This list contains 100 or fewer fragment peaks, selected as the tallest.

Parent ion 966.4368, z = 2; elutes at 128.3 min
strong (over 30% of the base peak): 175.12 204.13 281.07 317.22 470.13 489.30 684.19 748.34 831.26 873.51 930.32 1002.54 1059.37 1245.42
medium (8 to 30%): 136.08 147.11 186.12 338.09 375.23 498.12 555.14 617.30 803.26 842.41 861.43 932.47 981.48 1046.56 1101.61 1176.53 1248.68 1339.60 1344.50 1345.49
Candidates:
1) C(+39.99)HGC(+57.02)GEFVEGEVVTALGK (confidence 75%)
Annotation: 147.11 y_1; 186.12 y_2-18; 204.13 y_2; 281.07 b_2; 317.22 y_3; 338.09 b_3; 470.13 a_4; 489.30 y_5; 498.12 b_4; 555.14 b_5; 684.19 b_6; 803.26 a_7; 831.26 b_7; 873.51 y_9; 930.32 b_8; 1002.54 y_10; 1059.37 b_9; 1101.61 y_11; 1245.42 b_11; 1248.68 y_12; 1344.50 b_12

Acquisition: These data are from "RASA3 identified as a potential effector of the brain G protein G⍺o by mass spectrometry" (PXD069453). Taxon: Mus musculus. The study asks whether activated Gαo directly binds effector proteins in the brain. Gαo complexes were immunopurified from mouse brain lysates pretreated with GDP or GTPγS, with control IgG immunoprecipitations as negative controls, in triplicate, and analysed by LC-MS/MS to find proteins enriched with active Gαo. Sample conditions: material: whole brain lysate immunoprecipitate; treatment: anti-Gαo IP, GTPγS; dose: 100 µM nucleotide; extract: gel plug in-gel tryptic digest. Digested with trypsin. Instrument: Q Exactive Plus.